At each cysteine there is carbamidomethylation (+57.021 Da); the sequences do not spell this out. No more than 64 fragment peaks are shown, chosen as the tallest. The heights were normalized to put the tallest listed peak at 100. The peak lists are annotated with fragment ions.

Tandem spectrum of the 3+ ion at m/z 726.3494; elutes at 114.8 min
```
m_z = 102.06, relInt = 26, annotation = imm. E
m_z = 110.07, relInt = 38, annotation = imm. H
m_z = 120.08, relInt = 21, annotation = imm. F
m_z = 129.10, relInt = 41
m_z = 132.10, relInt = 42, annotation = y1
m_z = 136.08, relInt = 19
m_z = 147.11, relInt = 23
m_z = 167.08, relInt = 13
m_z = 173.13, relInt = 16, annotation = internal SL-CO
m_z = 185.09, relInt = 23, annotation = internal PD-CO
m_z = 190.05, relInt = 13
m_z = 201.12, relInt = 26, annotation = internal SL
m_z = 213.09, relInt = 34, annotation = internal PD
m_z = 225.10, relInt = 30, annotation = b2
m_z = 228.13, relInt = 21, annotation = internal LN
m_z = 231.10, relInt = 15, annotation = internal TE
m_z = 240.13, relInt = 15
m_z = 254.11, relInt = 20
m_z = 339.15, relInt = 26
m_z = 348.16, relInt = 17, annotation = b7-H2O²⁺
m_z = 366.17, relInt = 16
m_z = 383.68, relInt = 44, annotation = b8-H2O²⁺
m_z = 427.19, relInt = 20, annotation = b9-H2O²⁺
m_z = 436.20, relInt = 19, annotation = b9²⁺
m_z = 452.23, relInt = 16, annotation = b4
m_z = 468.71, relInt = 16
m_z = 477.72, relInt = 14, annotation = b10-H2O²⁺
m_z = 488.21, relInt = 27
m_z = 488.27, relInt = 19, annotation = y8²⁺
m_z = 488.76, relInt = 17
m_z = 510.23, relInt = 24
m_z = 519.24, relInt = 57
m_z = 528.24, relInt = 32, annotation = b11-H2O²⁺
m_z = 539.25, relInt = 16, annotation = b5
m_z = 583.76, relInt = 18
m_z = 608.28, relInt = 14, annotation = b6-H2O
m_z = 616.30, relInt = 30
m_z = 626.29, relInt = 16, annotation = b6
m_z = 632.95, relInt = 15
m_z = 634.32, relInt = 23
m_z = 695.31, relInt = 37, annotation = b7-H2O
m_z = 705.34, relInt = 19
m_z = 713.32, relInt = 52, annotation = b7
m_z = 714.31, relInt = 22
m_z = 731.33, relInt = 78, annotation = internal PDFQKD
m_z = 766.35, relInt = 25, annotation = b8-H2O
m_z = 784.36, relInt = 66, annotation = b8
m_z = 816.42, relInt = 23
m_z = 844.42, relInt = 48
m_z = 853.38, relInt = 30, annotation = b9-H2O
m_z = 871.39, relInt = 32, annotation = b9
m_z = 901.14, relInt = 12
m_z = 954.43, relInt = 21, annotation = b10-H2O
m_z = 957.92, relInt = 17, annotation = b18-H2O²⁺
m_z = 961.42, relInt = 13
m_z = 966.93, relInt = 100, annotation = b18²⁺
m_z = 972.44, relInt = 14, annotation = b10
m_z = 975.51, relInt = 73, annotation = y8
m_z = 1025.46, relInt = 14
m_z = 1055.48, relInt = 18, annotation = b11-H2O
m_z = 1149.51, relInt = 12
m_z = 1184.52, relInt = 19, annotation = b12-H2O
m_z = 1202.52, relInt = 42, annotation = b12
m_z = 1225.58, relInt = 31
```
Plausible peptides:
- HSLNSSSASTTEPDFQKDIL	secure, 99%
Chemical formula: C92H145N25O36 | Calculated mass: 2176.0284 Da | Error: -0.9 ppm | Explained intensity: 65% | Bonds covered: 11 of 19 | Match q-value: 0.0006 | Organism: Homo sapiens | Precursor neutral mass: 2176.026 Da | Peptide ends: one end was not made by the enzyme | Order not fixed by the main ion series: H1-S2, L3-N4, T11-E12, P13-D18

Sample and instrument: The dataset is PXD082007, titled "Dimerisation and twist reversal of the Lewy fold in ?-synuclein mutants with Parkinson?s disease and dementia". Organism: Homo sapiens. Experimental condition: material: brain; extract: sarkosyl-insoluble fraction; method: label-free LC-MS/MS, Q Exactive Plus. Digestion was done with trypsin. Fragmentation was carried out by HCD.